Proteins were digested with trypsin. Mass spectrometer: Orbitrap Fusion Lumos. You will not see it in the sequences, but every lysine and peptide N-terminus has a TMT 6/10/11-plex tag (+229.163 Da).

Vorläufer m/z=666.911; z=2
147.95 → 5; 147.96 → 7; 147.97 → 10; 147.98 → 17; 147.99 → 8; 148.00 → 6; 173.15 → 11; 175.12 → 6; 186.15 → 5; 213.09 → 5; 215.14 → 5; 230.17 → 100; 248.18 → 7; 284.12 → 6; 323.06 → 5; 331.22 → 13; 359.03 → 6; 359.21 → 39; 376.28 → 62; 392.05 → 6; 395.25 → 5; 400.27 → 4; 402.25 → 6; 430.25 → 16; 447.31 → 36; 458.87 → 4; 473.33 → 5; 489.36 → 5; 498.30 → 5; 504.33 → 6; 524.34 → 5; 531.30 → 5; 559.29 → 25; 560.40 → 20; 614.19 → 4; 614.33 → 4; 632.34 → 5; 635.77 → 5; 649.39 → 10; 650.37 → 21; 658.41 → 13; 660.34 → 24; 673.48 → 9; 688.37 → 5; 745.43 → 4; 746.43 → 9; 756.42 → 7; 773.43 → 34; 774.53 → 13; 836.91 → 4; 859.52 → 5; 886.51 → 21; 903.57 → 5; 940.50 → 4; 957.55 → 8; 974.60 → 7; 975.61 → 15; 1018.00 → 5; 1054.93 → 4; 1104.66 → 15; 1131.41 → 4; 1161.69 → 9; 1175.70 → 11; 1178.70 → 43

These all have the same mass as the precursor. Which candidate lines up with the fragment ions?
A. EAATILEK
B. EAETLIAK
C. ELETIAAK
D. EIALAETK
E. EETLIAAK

B, i.e. EAETLIAK. b and y ions with a match: 6 for A, 14 for B, 6 for C, 4 for D and 6 for E.

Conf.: 0.99
Ion assignments:
y1 376.28
y2 447.31
y3 560.40
y4 673.48
y5 774.53
y6 903.57
y7 974.60
b1 359.21
b2 430.25
b3 559.29
b4 660.34
b5 773.43
b6 886.51
b7 957.55
a1 331.22
a2 402.25
a3 531.30
a4 632.34
a5 745.43
internal TL 215.14
whole tag 230.17